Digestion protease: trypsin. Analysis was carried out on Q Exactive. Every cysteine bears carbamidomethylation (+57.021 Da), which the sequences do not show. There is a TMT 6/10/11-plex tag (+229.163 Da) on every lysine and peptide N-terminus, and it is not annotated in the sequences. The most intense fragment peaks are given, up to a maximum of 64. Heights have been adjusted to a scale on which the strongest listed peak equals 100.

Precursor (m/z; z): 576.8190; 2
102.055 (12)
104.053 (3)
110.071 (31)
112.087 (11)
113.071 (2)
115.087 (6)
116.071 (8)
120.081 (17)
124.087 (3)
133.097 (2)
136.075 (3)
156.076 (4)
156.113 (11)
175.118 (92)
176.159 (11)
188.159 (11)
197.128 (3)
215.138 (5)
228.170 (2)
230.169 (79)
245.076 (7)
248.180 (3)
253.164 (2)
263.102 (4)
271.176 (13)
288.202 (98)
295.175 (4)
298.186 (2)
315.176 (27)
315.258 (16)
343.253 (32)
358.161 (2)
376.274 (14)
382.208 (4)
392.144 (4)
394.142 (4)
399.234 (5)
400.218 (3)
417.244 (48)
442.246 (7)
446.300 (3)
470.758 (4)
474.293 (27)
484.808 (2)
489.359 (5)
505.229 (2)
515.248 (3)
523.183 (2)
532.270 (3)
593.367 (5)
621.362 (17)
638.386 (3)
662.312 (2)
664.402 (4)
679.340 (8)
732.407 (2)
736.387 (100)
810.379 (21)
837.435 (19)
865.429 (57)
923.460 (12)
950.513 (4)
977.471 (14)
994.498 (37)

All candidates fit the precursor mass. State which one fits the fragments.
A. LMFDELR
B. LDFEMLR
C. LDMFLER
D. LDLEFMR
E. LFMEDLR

A (LMFDELR). Matching b and y ions: 11 for A, 5 for B, 5 for C, 3 for D and 7 for E.

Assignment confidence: 99%
Fragment annotation: y1 +R at 175.118 | y2 +L at 288.202 | y3 +E at 417.244 | y4 +D at 532.270 | y5 +F at 679.340 | y6 +M at 810.379 | b1 +L at 343.253 | b2 +M at 474.293 | b3 +F at 621.362 | b4 +D at 736.387 | b5 +E at 865.429 | y2-NH3 at 271.176 | y3-H2O at 399.234 | y3-NH3 at 400.218 | y4-NH3 at 515.248 | y5-NH3 at 662.312 | a1 at 315.258 | a2 at 446.300 | a3 at 593.367 | a5 at 837.435 | int(DE) at 245.076 | int(FD) at 263.102 | int(DEL) at 358.161 | int(FDE) at 392.144 | int(MFD) at 394.142 | int(FDEL) at 505.229 | int(MFDE) at 523.183 | Imm-E at 102.055 | Imm-M at 104.053 | Imm-R-NH3 at 112.087 | Imm-F at 120.081 | tag ion at 230.169